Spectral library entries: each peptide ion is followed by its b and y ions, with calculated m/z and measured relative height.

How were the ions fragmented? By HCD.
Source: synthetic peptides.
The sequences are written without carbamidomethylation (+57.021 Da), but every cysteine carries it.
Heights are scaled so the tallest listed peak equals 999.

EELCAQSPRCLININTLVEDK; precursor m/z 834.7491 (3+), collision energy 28
147.113[102] y1
259.092[576] b2
262.140[186] y2
372.177[135] b3
391.182[186] y3
490.251[169] y4
603.244[51] b5
603.335[68] y5
704.383[85] y6
794.430[68] y13²⁺
818.425[271] y7
842.956[474] y14²⁺
886.472[796] y15²⁺
931.509[102] y8
950.501[508] y16²⁺
986.020[999] y17²⁺
1045.552[356] y9
1066.035[863] y18²⁺
1122.577[406] y19²⁺
1158.636[102] y10

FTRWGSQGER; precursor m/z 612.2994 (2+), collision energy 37
175.119[879] y1
249.123[250] b2
361.183[50] y3
405.224[320] b3
488.241[50] y8²⁺
489.242[50] y4
538.765[110] y9²⁺
576.274[70] y5
591.304[110] b4
633.295[699] y6
648.325[40] b5
735.357[130] b6
819.374[999] y7
863.416[130] b7
920.437[160] b8
1049.480[260] b9

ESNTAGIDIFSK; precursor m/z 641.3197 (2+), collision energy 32
147.113[130] y1
217.082[100] b2
234.145[320] y2
331.125[50] b3
381.213[450] y3
432.173[50] b4
494.297[190] y4
503.210[20] b5
560.231[10] b6
609.324[330] y5
722.408[120] y6
779.430[999] y7
850.467[559] y8
951.515[200] y9
1065.557[80] y10

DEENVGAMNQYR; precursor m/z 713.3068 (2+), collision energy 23
175.119[30] y1
245.077[110] b2
338.182[50] y2
374.119[70] b3
466.241[30] y3
488.162[200] b4
526.751[20] y9²⁺
580.284[110] y4
587.231[310] b5
591.272[50] y10²⁺
644.252[30] b6
711.324[180] y5
715.289[30] b7
782.361[110] y6
839.383[999] y7
846.330[20] b8
938.451[120] y8
1052.494[100] y9
1088.431[10] b10
1181.537[30] y10

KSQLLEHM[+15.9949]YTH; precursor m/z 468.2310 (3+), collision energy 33
156.077[999] y1
216.134[30] b2
257.124[160] y2
344.193[20] b3
352.645[90] y5²⁺
417.166[10] y6²⁺
418.735[90] b7²⁺
420.188[90] y3
457.277[50] b4
473.708[40] y7²⁺
492.253[40] b8²⁺
530.250[40] y8²⁺
567.223[60] y4
570.361[20] b5
637.795[60] y10²⁺
699.404[40] b6
704.282[40] y5
833.325[30] y6
946.409[30] y7
1059.493[10] y8

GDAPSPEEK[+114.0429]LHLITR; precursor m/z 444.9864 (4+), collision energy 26
173.056[200] b2
175.119[20] y1
244.093[70] b3
276.167[30] y2
320.200[20] y5²⁺
376.742[20] y6²⁺
389.251[60] y3
450.589[490] y10³⁺
479.600[220] y11³⁺
497.811[60] y7²⁺
502.335[80] y4
511.951[999] y12³⁺
535.630[480] y13³⁺
562.333[90] y8²⁺
626.854[70] y9²⁺
639.394[50] y5
675.380[889] y10²⁺
718.896[320] y11²⁺
767.423[30] y12²⁺

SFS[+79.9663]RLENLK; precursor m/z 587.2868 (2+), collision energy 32
147.113[999] y1
235.108[90] b2
260.197[360] y2
374.240[310] y3
386.737[150] y6²⁺
457.692[70] b7²⁺
503.282[130] y4
616.366[90] y5
671.291[30] b5
772.468[50] y6
800.334[90] b6
914.377[280] b7
1027.461[120] b8

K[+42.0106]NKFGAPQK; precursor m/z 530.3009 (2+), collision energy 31
147.113[400] y1
275.171[120] y2
285.156[450] b2
344.692[20] b6²⁺
372.224[999] y3
388.227[30] y7²⁺
393.219[100] b7²⁺
413.251[110] b3
443.261[120] y4
445.248[60] y8²⁺
457.248[70] b8²⁺
500.283[350] y5
560.319[220] b4
617.341[90] b5
647.351[589] y6
688.378[829] b6
775.446[470] y7
785.430[80] b7
889.489[260] y8
913.489[230] b8

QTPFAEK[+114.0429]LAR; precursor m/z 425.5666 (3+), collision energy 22
175.119[70] y1
230.114[110] b2
246.156[170] y2
301.193[140] y4²⁺
359.240[260] y3
365.714[90] y5²⁺
401.233[210] y6²⁺
474.235[20] b4
474.767[80] y7²⁺
523.293[999] y8²⁺
545.272[20] b5
573.817[60] y9²⁺
601.378[100] y4
674.314[20] b6
730.421[60] y5
801.458[80] y6
948.526[30] y7

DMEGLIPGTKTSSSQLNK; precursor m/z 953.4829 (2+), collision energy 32
147.113[50] y1
247.075[170] b2
261.156[110] y2
374.240[50] y3
376.117[80] b3
433.139[460] b4
502.298[20] y4
546.223[410] b5
572.289[20] b11²⁺
589.330[40] y5
624.333[280] y12²⁺
659.307[70] b6
676.362[40] y6
680.875[80] y13²⁺
763.394[80] y7
765.928[20] y15²⁺
830.449[10] y16²⁺
864.442[110] y8
992.537[40] y9
1093.585[30] y10
1150.606[80] y11
1247.659[999] y12
1360.743[80] y13
1473.827[20] y14
1530.849[20] y15

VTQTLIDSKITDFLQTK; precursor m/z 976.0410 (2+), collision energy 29
147.113[77] y1
248.160[461] y2
329.182[154] b3
376.219[230] y3
430.230[384] b4
489.303[230] y4
543.314[461] b5
636.372[538] y5
656.398[154] b6
751.398[154] y6
761.430[154] y13²⁺
771.425[154] b7
811.954[154] y14²⁺
852.446[384] y7
858.457[154] b8
875.983[230] y15²⁺
902.988[77] b16²⁺
926.507[230] y16²⁺
965.530[384] y8
1093.625[230] y9
1099.636[154] b10
1180.657[538] y10
1295.684[999] y11
1315.710[307] b12
1408.768[768] y12
1521.852[307] y13
1622.900[154] y14